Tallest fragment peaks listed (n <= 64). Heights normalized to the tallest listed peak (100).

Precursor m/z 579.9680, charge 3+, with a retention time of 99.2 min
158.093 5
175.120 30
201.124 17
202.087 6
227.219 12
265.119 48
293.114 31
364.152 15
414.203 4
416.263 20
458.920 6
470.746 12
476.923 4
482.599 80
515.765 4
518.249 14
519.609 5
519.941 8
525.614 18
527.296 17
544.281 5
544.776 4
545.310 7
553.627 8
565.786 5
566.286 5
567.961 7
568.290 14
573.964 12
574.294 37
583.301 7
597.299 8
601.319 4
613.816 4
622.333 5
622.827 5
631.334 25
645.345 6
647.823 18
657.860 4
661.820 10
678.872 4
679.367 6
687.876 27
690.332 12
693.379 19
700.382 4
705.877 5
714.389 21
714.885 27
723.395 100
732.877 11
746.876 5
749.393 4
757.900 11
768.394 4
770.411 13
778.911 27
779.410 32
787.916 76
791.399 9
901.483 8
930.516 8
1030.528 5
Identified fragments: -
Proposed peptide: no reliable match
Neutral mass: 1736.882 Da

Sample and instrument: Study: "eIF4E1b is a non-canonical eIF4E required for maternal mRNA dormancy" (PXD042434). The sample was obtained from Danio rerio. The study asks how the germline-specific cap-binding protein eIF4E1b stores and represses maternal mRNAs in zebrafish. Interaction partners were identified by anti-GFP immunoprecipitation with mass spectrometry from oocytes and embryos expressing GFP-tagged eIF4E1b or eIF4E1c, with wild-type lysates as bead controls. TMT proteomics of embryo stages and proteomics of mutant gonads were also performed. Protease: trypsin. Fragmented using HCD.